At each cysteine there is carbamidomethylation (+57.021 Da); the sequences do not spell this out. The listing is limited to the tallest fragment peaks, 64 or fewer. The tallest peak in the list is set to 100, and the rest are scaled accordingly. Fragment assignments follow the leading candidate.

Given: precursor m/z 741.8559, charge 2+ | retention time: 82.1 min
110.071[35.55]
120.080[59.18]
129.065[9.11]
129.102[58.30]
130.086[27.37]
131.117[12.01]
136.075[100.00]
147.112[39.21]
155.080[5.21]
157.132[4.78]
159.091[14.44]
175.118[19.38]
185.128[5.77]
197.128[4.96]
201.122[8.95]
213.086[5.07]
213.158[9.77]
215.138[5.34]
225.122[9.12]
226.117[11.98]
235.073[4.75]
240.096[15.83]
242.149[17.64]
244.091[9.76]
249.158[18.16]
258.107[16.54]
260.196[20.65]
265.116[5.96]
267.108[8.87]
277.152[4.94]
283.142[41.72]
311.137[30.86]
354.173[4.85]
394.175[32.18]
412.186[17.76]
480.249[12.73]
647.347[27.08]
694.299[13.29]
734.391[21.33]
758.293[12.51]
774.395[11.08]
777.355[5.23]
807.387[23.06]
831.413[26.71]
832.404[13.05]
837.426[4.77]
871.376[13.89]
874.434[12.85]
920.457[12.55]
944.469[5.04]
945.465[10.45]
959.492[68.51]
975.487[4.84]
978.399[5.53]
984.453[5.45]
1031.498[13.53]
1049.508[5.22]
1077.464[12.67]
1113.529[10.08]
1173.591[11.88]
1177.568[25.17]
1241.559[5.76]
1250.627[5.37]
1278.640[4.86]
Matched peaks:
959.492	b8
1177.568	b10
807.387	y7-CH4SO
175.118	y1
242.149	b2
871.376	y7
694.299	y6-CH4SO
758.293	y6
1113.529	y9
225.122	b2-NH3
1241.559	y10
984.453	y8
1049.508	y9-CH4SO
Possible identities: {"LQQEIIM(+15.99)SMSMR": "low, 50%", "LQQEIIMSM(+15.99)SMR": "very low, 30%", "LQQEIIMSMSM(+15.99)R": "very low, 20%"}
Measured neutral mass: 1481.697 Da

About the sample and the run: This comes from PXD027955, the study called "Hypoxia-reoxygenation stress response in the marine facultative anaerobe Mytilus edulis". The sample derives from Mytilus edulis. Digestion: trypsin. Tandem mass spectra were obtained on Q Exactive.